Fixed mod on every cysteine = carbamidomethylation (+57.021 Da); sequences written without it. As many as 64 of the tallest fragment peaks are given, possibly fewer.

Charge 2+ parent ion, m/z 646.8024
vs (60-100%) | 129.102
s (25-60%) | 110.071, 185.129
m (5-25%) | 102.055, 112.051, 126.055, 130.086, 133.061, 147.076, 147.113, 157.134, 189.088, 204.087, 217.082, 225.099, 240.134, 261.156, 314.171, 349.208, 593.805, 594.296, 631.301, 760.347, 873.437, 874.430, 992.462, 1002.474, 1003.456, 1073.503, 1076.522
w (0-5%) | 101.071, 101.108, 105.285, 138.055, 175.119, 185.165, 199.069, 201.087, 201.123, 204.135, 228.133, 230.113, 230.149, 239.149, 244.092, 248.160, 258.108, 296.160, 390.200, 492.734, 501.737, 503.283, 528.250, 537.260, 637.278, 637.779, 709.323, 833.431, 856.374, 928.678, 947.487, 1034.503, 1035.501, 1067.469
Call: TDENTTQIEKN (0.90)
Protein match: Ribosomal protein L23A (GL50803_007870, A8BMP6) | Location: 68-78 | Precursor neutral mass: 1291.590 Da | Specificity: one end was not made by the enzyme | Stretches of unproven order: T1-D2, T5-Q7
Annotated peaks: imm(Q) 101.071, imm(K) 101.108, imm(E) 102.055, y1 133.061, a2 189.088, b2-H2O 199.069, b2 217.082, y2 261.156, y3 390.200, y4 503.283, y7 833.431, y8 947.487, y9 1076.522

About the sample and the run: The sample was sourced from Giardia lamblia ATCC 50803. Trophozoites grown to 80% confluence in TYI-S-33, PBS-washed pellets lysed in octyl glucopyranoside/6 M urea, reduced, alkylated, on-filter trypsin digest; label-free 150 min C18 reversed-phase gradient on Q Exactive Plus Orbitrap. Recorded for this sample: material: trophozoite cells; medium: TYI-S-33; strain: WB-C6; genotype: parental, metronidazole sensitive. The peptides come from proteins digested with trypsin. Tandem mass spectra were obtained on Q Exactive Plus by means of HCD fragmentation.